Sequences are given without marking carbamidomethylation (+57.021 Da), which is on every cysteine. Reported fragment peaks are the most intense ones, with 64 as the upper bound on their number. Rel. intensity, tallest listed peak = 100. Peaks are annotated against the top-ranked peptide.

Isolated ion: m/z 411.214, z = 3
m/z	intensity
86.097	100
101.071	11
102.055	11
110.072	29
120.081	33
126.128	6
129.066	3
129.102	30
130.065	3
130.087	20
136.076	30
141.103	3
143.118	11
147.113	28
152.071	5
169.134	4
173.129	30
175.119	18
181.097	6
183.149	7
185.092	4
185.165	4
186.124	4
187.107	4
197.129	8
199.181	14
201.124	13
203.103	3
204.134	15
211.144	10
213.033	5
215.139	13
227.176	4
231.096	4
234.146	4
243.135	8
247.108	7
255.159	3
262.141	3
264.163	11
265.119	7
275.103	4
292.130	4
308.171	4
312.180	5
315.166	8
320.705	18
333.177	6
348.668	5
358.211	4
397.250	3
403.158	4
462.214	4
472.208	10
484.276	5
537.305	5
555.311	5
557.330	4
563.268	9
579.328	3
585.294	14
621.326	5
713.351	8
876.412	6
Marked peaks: y1 +R = 175.119, y2 +H = 312.180, y3 +C = 472.208, y4 +L = 585.294, y5 +Q = 713.351, y6 +Y = 876.412, b2 +IL = 227.176, y5-NH3^2 = 348.668, a2 = 199.181, imm. L/I = 86.097, imm. Q = 101.071, imm. E = 102.055, imm. H = 110.072, imm. Y = 136.076
Potential peptides:
#1 ILEYQLCHR 99%
Molecular formula: C54H86N16O15S
Intensity explained: 39%
Bond coverage: 7 of 8
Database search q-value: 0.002
Observed mass: 1230.620 Da

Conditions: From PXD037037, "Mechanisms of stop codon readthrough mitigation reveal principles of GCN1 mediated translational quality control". Species listed for the study: Caenorhabditis elegans and Homo sapiens. Protease used: trypsin. The fragmentation method was HCD, and the measurements were made on Q Exactive HF.